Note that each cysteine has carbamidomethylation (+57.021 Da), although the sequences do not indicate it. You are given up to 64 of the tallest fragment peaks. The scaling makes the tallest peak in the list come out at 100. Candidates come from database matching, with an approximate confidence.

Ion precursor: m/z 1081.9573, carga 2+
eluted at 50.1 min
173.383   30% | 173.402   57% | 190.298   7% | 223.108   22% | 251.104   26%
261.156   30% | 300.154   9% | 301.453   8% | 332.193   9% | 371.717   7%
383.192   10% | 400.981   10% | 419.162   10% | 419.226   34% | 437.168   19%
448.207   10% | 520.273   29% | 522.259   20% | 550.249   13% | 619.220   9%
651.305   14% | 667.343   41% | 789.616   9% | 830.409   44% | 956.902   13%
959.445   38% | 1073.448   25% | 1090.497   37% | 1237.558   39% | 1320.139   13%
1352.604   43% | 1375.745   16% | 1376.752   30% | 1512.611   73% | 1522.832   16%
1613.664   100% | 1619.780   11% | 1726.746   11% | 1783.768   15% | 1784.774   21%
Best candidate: SYEGLTCDFMEYFTSAGGK [near certain]
Modified residues: only the fixed ones
Chemical formula: C95H135N21O33S2
Monoisotopic mass: 2161.8973 Da
Matched intensity: 71%
From protein: Putative ABC transporter-binding protein (FEAC_27220, A0A0D8FQH5)
Protein's organism: Ferrimicrobium acidiphilum
Peptide ends: one end was not made by the enzyme
Residues whose order the peaks leave open: S1-Y2, C7-D8, G17-K19
What each peak is:
y14: 1613.664
y13: 1512.611
y8: 830.409
y7: 667.343
y11: 1237.558
y9: 959.445
y10: 1090.497
y5: 419.226
y3: 261.156
y6: 520.273
b2: 251.104
p-NH3²⁺: 1073.448
a2: 223.108
y16 M+1: 1784.774
a5: 522.259
b4: 437.168
y16: 1783.768
b6: 651.305
b5: 550.249
y17²⁺: 956.902
y15: 1726.746
b4-H2O: 419.162
y4: 332.193
internal EGL: 300.154

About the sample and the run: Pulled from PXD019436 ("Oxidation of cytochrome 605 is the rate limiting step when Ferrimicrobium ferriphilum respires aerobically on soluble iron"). Organism: Ferrimicrobium acidiphilum DSM 19497. Sample conditions: run type: fraction series; strain: DSM 19497; material: cells; fraction: basic reverse phase fraction 02. The protease here was trypsin. Mass spectrometer Orbitrap Fusion, fragmentation HCD.